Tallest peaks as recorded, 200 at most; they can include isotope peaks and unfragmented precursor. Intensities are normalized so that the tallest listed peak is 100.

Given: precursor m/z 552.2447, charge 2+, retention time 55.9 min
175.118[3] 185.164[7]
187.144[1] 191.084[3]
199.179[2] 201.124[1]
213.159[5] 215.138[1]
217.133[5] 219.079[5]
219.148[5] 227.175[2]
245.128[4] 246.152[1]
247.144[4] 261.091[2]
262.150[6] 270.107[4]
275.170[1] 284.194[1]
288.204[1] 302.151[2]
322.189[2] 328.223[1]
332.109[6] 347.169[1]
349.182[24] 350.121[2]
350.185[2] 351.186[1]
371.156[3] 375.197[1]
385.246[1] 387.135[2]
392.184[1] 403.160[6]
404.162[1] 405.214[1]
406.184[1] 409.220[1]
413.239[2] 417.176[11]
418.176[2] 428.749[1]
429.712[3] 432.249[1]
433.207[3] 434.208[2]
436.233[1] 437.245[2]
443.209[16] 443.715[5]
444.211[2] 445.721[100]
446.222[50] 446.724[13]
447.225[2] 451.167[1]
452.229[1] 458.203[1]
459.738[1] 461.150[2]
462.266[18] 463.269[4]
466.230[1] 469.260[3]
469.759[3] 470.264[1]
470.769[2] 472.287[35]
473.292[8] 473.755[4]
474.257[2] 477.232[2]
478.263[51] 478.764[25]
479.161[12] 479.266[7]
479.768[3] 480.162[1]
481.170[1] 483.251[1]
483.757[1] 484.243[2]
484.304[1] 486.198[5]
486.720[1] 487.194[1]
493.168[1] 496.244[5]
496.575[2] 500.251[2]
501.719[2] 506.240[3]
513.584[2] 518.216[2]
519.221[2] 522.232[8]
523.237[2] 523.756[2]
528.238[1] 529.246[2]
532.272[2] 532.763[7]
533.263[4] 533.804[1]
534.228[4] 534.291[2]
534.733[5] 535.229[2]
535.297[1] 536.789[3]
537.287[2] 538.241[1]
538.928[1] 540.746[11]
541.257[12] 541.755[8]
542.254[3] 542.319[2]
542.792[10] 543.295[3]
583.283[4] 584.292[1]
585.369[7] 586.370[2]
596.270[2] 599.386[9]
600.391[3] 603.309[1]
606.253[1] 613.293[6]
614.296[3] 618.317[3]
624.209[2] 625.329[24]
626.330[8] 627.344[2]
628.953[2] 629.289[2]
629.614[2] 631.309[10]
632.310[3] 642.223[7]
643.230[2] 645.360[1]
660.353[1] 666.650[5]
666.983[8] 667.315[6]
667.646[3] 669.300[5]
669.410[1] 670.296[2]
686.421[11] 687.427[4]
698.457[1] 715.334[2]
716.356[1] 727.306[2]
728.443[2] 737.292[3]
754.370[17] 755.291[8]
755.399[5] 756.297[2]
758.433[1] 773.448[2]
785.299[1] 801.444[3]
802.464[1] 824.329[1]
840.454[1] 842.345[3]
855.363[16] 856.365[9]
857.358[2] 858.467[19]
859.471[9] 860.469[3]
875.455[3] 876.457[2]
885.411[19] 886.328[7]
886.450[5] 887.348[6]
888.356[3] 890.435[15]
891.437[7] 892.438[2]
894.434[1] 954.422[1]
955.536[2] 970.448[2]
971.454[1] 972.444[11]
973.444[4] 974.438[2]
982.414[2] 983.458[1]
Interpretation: MSMEYLSSR
Reliability: 0.99
Competing matches: none
PTMs: none
Calculated monoisotopic mass: 1102.4787 Da
Intensity explained: 21%
Neutral mass: 1102.475 Da
Peak identities:
175.118  y1
262.150  y2
349.182  y3
462.266  y4
625.329  y5
754.370  y6
885.411  y7
443.209  y7++
972.444  y8
486.720  y8++
219.079  b2
350.121  b3
479.161  b4
642.223  b5
842.345  b7
332.109  b3-H2O
461.150  b4-H2O
624.209  b5-H2O
737.292  b6-H2O
824.329  b7-H2O
191.084  a2
451.167  a4
350.185  y3 13C
351.186  y3 13C2
443.715  y7++ 13C
463.269  y4 13C
480.162  b4 13C
626.330  y5 13C
643.230  b5 13C
973.444  y8 13C

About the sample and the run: Digestion of the proteins employed trypsin. Which instrument and fragmentation? LTQ Orbitrap Velos and CID.